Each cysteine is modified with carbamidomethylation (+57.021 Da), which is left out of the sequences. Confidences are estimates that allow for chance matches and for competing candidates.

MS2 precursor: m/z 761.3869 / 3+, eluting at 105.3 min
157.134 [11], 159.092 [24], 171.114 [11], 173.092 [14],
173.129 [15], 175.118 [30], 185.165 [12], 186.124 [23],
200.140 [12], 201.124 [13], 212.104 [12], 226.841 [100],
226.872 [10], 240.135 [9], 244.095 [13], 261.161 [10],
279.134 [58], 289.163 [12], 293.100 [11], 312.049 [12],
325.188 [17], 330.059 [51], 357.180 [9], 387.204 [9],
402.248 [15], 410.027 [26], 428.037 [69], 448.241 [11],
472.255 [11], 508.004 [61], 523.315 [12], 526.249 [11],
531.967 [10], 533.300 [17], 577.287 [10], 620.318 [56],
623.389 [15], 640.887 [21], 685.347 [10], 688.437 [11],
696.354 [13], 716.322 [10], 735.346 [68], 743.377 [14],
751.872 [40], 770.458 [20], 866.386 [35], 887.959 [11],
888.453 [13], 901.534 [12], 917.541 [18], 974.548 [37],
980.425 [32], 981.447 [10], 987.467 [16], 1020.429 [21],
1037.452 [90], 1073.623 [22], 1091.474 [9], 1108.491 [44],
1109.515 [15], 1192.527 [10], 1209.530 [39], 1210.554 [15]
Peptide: LGKPNLFFGVTAGNMDSMINR [99%]
Mass error: +1.8 ppm
Intensity explained: 41%
Protein: UPF0313 protein YgiQ (ygiQ, Q8XBS7)
Species: Escherichia coli
Residues the ladder does not order: L1-G2, K3-L6, S17-M18
Identified fragments: {"171.114": "b2", "175.118": "y1", "289.163": "y2", "325.188": "int. PNL", "402.248": "y3", "472.255": "int. PNLF", "620.318": "y5", "623.389": "b6", "735.346": "y6", "770.458": "b7", "866.386": "y7", "917.541": "b8", "974.548": "b9", "980.425": "y8", "1020.429": "y9-17", "1037.452": "y9", "1073.623": "b10", "1091.474": "y10-17", "1108.491": "y10", "1192.527": "y11-17", "1209.530": "y11"}

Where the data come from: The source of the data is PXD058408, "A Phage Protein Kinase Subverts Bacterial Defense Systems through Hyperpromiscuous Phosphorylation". Sampled organism(s): Escherichia coli. Sample details: material: cells. The sample was digested using trypsin. Frag. method: HCD.